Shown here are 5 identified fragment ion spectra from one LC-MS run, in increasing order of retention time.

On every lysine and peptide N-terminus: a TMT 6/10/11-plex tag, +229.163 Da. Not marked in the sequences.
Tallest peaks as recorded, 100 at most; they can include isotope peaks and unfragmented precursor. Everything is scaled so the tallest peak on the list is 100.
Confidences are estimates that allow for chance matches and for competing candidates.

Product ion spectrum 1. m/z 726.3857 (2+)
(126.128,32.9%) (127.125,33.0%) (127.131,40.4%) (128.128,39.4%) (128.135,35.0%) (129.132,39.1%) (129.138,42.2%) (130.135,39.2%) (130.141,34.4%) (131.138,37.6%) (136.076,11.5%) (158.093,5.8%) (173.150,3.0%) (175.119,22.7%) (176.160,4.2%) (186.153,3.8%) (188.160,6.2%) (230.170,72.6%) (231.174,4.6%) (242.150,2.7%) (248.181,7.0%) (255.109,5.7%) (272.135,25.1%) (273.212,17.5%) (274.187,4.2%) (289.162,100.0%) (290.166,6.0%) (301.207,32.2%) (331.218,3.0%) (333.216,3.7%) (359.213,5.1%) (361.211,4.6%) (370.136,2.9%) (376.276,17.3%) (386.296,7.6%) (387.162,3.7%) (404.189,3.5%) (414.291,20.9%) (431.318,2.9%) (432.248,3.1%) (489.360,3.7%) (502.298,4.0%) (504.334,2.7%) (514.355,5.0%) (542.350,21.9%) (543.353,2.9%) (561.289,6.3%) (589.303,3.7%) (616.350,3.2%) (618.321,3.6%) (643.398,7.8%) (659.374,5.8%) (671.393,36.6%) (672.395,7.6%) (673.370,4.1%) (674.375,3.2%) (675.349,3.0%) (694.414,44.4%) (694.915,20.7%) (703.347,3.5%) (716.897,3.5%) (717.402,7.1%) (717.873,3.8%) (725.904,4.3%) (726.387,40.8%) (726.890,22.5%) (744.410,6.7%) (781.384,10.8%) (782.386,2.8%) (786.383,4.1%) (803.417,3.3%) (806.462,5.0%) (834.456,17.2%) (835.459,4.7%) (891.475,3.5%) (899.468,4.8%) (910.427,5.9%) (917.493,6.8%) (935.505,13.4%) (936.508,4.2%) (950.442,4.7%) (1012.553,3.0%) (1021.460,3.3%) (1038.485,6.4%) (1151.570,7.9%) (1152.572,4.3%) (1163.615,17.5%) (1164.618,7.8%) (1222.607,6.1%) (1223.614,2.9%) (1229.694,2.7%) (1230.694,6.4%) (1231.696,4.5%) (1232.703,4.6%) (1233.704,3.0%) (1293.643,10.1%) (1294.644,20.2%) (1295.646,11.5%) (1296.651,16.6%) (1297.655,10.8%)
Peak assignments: 175.12 [y1] | 289.16 [y2] | 404.19 [y3] | 618.32 [y5] | 781.38 [y6] | 910.43 [y7] | 1038.49 [y8] | 1151.57 [y9] | 301.21 [b1] | 414.29 [b2] | 542.35 [b3] | 671.39 [b4] | 834.46 [b5] | 935.51 [b6] | 1163.62 [b8] | 158.09 [y1-NH3] | 272.14 [y2-NH3] | 387.16 [y3-NH3] | 1021.46 [y8-NH3] | 917.49 [b6-H2O] | 273.21 [a1] | 386.30 [a2] | 514.36 [a3] | 643.40 [a4] | 806.46 [a5] | 717.87 [precursor-NH3++] | 726.39 [precursor++] | 242.15 [int LQ] | 136.08 [imm Y] | 230.17 [whole tag] | 126.13 [reporter ion] | 127.13 [reporter ion] | 127.13 [reporter ion] | 128.13 [reporter ion] | 128.14 [reporter ion] | 129.13 [reporter ion] | 129.14 [reporter ion] | 130.14 [reporter ion] | 130.14 [reporter ion] | 131.14 [reporter ion] | 231.17 [whole tag 13C] | 290.17 [y2 13C] | 543.35 [b3 13C] | 672.40 [b4 13C] | 726.89 [precursor++ 13C] | 782.39 [y6 13C] | 835.46 [b5 13C] | 936.51 [b6 13C] | 1152.57 [y9 13C] | 1164.62 [b8 13C]
Peptide: ALQEYTLDNR
Match confidence: 99%
Close rivals: none
PTMs: only the fixed ones
Elemental formula: C60[13C]4H103N16[15N]O21
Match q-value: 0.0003
Species: Drosophila melanogaster

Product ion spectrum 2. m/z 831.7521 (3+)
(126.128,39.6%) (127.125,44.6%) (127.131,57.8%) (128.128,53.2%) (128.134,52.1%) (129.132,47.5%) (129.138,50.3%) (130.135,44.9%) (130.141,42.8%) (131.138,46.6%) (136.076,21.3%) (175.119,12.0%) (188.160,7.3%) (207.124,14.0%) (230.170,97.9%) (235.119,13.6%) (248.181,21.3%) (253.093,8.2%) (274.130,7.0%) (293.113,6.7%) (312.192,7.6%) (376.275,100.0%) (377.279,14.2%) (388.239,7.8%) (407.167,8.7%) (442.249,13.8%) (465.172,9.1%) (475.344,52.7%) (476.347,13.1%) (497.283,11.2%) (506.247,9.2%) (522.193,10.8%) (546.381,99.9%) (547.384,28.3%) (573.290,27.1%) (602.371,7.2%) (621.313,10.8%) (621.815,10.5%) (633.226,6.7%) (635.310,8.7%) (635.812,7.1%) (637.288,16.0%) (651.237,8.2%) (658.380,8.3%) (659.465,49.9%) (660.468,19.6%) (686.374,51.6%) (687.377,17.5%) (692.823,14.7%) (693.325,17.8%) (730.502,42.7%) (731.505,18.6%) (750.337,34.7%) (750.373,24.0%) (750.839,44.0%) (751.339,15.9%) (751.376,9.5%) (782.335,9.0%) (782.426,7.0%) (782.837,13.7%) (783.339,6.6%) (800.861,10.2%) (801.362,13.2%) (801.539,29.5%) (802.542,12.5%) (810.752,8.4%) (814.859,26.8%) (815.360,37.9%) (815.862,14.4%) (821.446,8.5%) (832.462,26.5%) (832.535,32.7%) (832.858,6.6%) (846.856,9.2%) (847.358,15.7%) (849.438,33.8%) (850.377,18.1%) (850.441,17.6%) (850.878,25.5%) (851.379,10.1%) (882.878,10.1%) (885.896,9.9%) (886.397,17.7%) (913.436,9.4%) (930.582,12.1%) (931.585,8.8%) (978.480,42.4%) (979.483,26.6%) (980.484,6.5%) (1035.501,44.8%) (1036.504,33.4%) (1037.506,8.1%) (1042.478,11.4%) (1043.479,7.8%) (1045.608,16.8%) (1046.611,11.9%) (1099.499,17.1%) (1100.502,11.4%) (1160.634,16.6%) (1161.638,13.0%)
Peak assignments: 376.28 [y1] | 475.34 [y2] | 546.38 [y3] | 659.47 [y4] | 730.50 [y5] | 801.54 [y6] | 930.58 [y7] | 1045.61 [y8] | 1160.63 [y9] | 506.25 [b2] | 637.29 [b3] | 750.37 [b4] | 913.44 [b5] | 1042.48 [b6] | 1099.50 [b7] | 782.34 [b11++] | 846.86 [b12++] | 442.25 [b2-CH4SO] | 573.29 [b3-CH4SO] | 686.37 [b4-CH4SO] | 849.44 [b5-CH4SO] | 978.48 [b6-CH4SO] | 1035.50 [b7-CH4SO] | 407.17 [int GPHD] | 465.17 [int PHDD] | 136.08 [imm Y] | 230.17 [whole tag] | 126.13 [reporter ion] | 127.13 [reporter ion] | 127.13 [reporter ion] | 128.13 [reporter ion] | 128.13 [reporter ion] | 129.13 [reporter ion] | 129.14 [reporter ion] | 130.14 [reporter ion] | 130.14 [reporter ion] | 131.14 [reporter ion] | 377.28 [y1 13C] | 476.35 [y2 13C] | 547.38 [y3 13C] | 660.47 [y4 13C] | 687.38 [b4-CH4SO 13C] | 731.51 [y5 13C] | 751.38 [b4 13C] | 782.84 [b11++ 13C] | 783.34 [b11++ 13C2] | 802.54 [y6 13C] | 847.36 [b12++ 13C] | 850.44 [b5-CH4SO 13C] | 931.59 [y7 13C] | 979.48 [b6-CH4SO 13C] | 980.48 [b6-CH4SO 13C2] | 1036.50 [b7-CH4SO 13C] | 1037.51 [b7-CH4SO 13C2] | 1043.48 [b6 13C] | 1046.61 [y8 13C] | 1100.50 [b7 13C] | 1161.64 [y9 13C]
Peptide: M(ox)EMLYEGPHDDEAAIAVK
Match confidence: 95%
Close rivals: none
PTMs: oxidation on M1
Elemental formula: C103[13C]8H175N23[15N]2O35S2
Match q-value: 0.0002
Species: Drosophila melanogaster

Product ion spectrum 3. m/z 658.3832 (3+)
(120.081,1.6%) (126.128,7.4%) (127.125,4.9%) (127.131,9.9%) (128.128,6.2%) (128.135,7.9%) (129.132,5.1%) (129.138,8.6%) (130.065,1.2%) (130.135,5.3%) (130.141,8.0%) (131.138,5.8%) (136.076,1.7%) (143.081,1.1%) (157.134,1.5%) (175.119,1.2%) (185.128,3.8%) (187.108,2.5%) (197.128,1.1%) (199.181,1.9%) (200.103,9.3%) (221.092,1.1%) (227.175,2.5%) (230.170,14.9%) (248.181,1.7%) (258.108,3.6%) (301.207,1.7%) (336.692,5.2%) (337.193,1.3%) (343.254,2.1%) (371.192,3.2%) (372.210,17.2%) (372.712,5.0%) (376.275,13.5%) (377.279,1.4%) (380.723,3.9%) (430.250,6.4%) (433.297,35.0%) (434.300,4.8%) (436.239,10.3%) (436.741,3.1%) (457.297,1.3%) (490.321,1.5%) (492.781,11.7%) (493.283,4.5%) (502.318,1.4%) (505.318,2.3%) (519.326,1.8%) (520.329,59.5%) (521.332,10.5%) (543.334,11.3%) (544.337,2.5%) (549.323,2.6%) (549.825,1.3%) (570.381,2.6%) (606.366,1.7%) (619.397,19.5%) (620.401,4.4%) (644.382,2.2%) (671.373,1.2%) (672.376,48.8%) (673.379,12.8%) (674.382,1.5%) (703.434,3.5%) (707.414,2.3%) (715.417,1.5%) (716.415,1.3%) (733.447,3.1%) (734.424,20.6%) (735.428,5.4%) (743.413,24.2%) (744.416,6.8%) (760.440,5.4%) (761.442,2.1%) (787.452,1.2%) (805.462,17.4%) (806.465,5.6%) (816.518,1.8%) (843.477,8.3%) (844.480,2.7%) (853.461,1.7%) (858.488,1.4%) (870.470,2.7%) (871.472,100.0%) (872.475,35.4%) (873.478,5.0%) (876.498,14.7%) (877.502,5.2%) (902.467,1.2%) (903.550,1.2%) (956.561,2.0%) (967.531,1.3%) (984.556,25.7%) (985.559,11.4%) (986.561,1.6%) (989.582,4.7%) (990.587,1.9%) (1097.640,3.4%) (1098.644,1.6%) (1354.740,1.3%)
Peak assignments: 376.28 [y1] | 433.30 [y2] | 520.33 [y3] | 619.40 [y4] | 734.42 [y5] | 805.46 [y6] | 876.50 [y7] | 989.58 [y8] | 301.21 [b1] | 430.25 [b2] | 543.33 [b3] | 672.38 [b4] | 743.41 [b5] | 871.47 [b6] | 984.56 [b7] | 1097.64 [b8] | 1354.74 [b11] | 502.32 [y3-H2O] | 787.45 [y6-H2O] | 858.49 [y7-H2O] | 853.46 [b6-H2O] | 967.53 [b7-NH3] | 644.38 [a4] | 715.42 [a5] | 843.48 [a6] | 956.56 [a7] | 143.08 [int AA] | 157.13 [int LA-CO] | 185.13 [int LA] | 187.11 [int VS] | 199.18 [int IL-CO] | 200.10 [int AQ] | 227.18 [int IL] | 258.11 [int AAD] | 371.19 [int LAAD] | 230.17 [whole tag] | 126.13 [reporter ion] | 127.13 [reporter ion] | 127.13 [reporter ion] | 128.13 [reporter ion] | 128.14 [reporter ion] | 129.13 [reporter ion] | 129.14 [reporter ion] | 130.14 [reporter ion] | 130.14 [reporter ion] | 131.14 [reporter ion] | 377.28 [y1 13C] | 434.30 [y2 13C] | 521.33 [y3 13C] | 544.34 [b3 13C] | 620.40 [y4 13C] | 673.38 [b4 13C] | 674.38 [b4 13C2] | 716.42 [a5 13C] | 735.43 [y5 13C] | 744.42 [b5 13C] | 806.47 [y6 13C] | 844.48 [a6 13C] | 872.48 [b6 13C] | 873.48 [b6 13C2] | 877.50 [y7 13C] | 985.56 [b7 13C] | 986.56 [b7 13C2] | 990.59 [y8 13C] | 1098.64 [b8 13C]
Peptide: AELEAQILAADVSGK
Match confidence: 99%
Close rivals: none
PTMs: only the fixed ones
Elemental formula: C81[13C]8H151N19[15N]2O28
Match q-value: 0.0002
Species: Drosophila melanogaster

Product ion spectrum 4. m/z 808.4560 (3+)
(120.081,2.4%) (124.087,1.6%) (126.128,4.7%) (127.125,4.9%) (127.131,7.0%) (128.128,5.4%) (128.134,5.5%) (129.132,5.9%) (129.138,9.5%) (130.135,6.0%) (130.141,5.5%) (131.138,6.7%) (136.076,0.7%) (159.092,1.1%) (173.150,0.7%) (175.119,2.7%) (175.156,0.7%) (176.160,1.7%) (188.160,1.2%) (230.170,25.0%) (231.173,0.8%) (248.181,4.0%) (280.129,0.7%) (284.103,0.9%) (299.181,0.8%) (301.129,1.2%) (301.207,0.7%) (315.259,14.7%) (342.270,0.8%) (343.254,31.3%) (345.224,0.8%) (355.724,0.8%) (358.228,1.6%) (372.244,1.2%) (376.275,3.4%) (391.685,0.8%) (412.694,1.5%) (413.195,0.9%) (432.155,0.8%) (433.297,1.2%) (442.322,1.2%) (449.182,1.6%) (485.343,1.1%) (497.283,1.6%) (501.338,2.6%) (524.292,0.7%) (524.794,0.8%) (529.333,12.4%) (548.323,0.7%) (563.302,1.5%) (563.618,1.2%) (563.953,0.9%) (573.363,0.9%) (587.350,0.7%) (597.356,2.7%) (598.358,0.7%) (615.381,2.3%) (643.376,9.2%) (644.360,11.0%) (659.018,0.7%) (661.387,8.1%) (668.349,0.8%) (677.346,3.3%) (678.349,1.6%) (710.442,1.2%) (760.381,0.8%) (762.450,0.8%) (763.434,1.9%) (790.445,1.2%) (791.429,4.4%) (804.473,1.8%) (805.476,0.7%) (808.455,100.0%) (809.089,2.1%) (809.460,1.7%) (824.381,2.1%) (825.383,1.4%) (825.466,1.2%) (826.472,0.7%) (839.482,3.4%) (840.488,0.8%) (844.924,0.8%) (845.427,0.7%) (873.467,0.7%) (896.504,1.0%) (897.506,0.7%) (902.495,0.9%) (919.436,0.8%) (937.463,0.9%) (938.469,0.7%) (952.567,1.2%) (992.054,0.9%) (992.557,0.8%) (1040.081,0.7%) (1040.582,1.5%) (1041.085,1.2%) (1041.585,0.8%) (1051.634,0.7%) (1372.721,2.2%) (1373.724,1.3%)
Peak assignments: 175.12 [y1] | 497.28 [y4] | 804.47 [y7] | 1372.72 [y12] | 301.21 [b1] | 372.24 [b2] | 597.36 [b4] | 710.44 [b5] | 839.48 [b6] | 952.57 [b7] | 1051.63 [b8] | 808.46 [precursor+++] | 230.17 [whole tag] | 126.13 [reporter ion] | 127.13 [reporter ion] | 127.13 [reporter ion] | 128.13 [reporter ion] | 128.13 [reporter ion] | 129.13 [reporter ion] | 129.14 [reporter ion] | 130.14 [reporter ion] | 130.14 [reporter ion] | 131.14 [reporter ion] | 231.17 [whole tag 13C] | 598.36 [b4 13C] | 805.48 [y7 13C] | 840.49 [b6 13C] | 1373.72 [y12 13C]
Peptide: AAPQLEIVPLDENPPLPPQR
Match confidence: 90%
Close rivals: none
PTMs: only the fixed ones
Elemental formula: C107[13C]4H180N27[15N]O32
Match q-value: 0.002
Species: Drosophila melanogaster

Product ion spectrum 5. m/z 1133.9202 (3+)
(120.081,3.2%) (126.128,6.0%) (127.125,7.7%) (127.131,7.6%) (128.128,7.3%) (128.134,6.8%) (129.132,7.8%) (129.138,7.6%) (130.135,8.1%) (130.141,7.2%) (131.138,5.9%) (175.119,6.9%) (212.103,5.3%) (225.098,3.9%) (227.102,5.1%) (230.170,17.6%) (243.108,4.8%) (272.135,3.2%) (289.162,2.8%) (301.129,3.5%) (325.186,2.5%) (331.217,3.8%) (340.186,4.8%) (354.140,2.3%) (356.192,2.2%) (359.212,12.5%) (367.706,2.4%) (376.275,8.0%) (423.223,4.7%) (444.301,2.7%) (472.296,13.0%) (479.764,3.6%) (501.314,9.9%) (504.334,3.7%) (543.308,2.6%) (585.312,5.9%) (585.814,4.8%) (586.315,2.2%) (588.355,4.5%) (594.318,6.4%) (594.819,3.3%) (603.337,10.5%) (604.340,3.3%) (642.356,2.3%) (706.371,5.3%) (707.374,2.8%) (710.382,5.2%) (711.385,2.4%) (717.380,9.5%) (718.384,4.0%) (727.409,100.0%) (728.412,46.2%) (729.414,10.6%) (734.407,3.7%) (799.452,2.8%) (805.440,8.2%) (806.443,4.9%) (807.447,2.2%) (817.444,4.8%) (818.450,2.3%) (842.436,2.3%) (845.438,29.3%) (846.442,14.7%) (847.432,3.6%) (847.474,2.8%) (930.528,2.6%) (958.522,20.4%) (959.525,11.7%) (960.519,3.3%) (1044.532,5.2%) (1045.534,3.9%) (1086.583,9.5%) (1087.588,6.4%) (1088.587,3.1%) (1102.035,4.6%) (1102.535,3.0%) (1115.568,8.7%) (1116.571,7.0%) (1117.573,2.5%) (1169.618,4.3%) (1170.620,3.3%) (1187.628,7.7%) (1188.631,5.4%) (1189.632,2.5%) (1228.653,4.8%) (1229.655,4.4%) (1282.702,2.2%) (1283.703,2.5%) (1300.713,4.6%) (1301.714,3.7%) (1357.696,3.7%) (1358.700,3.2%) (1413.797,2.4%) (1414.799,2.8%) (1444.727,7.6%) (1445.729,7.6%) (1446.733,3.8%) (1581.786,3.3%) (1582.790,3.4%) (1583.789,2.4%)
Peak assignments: 175.12 [y1] | 289.16 [y2] | 501.31 [y4] | 727.41 [y6] | 842.44 [y7] | 1044.53 [y9] | 1115.57 [y10] | 1228.65 [y11] | 1357.70 [y12] | 1444.73 [y13] | 1581.79 [y14] | 359.21 [b1] | 472.30 [b2] | 603.34 [b3] | 717.38 [b4] | 845.44 [b5] | 958.52 [b6] | 1086.58 [b7] | 1187.63 [b8] | 1300.71 [b9] | 1413.80 [b10] | 272.14 [y2-NH3] | 710.38 [y6-NH3] | 1169.62 [b8-H2O] | 1282.70 [b9-H2O] | 331.22 [a1] | 444.30 [a2] | 817.44 [a5] | 930.53 [a6] | 225.10 [int HS] | 227.10 [int PE] | 243.11 [int NQ] | 301.13 [int YH] | 340.19 [int PEL] | 354.14 [int HSE] | 356.19 [int NQI] | 230.17 [whole tag] | 126.13 [reporter ion] | 127.13 [reporter ion] | 127.13 [reporter ion] | 128.13 [reporter ion] | 128.13 [reporter ion] | 129.13 [reporter ion] | 129.14 [reporter ion] | 130.14 [reporter ion] | 130.14 [reporter ion] | 131.14 [reporter ion] | 604.34 [b3 13C] | 711.39 [y6-NH3 13C] | 718.38 [b4 13C] | 728.41 [y6 13C] | 729.41 [y6 13C2] | 818.45 [a5 13C] | 846.44 [b5 13C] | 959.53 [b6 13C] | 1045.53 [y9 13C] | 1087.59 [b7 13C] | 1088.59 [b7 13C2] | 1116.57 [y10 13C] | 1117.57 [y10 13C2] | 1170.62 [b8-H2O 13C] | 1188.63 [b8 13C] | 1189.63 [b8 13C2] | 1229.66 [y11 13C] | 1283.70 [b9-H2O 13C] | 1301.71 [b9 13C] | 1358.70 [y12 13C] | 1414.80 [b10 13C] | 1445.73 [y13 13C] | 1446.73 [y13 13C2] | 1582.79 [y14 13C] | 1583.79 [y14 13C2]
Peptide: ELMNQIQTLLNQYHSEIATTDPELVNR
Match confidence: 99%
Close rivals: none
PTMs: only the fixed ones
Elemental formula: C144[13C]4H240N39[15N]O49S
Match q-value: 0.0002
Species: Drosophila melanogaster

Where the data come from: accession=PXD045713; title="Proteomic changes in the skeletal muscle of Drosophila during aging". This sample is of Drosophila melanogaster origin. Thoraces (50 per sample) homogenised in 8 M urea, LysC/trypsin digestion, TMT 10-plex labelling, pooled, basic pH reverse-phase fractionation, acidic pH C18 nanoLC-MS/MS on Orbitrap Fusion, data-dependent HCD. Experimental condition: run type: fraction series; strain: w1118; material: thorax (skeletal muscle), male; mixed conditions: age 1 week and 8 weeks; fraction: 13. Digestion: trypsin. Instrument and fragmentation method: Orbitrap Fusion, HCD.